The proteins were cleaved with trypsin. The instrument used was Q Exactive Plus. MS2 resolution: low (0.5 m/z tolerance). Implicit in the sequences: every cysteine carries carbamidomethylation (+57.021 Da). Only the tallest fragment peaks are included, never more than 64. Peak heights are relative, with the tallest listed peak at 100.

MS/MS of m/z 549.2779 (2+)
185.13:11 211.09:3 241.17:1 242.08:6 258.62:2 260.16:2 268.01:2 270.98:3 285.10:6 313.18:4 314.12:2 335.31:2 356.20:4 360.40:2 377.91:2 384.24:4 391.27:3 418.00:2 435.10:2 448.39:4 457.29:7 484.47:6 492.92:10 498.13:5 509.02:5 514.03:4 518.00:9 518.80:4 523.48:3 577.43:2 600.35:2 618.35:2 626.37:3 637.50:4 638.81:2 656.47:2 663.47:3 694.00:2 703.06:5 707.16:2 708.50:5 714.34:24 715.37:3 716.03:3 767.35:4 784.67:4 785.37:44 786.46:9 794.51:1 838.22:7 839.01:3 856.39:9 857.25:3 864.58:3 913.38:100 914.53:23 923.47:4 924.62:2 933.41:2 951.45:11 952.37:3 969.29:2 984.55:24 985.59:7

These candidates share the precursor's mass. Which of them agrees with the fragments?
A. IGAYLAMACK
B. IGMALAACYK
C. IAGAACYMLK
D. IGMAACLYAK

IAGAACYMLK, listed as C. Series b and y, matched ions: 8 for A, 3 for B, 16 for C and 3 for D.

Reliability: almost certain, 99%
Peaks accounted for:
b2: 185.13
b3: 242.08
y2: 260.16
a4: 285.10
b4: 313.18
a5: 356.20
b5: 384.24
y3: 391.27
y8(2+): 457.29
y9(2+): 492.92
y5: 714.34
y5+i: 715.37
y6-18: 767.35
y6: 785.37
y6+i: 786.46
y7: 856.39
y7+i: 857.25
y8: 913.38
y8+i: 914.53
a9: 923.47
b9-18: 933.41
b9: 951.45
b9+i: 952.37
y9: 984.55
y9+i: 985.59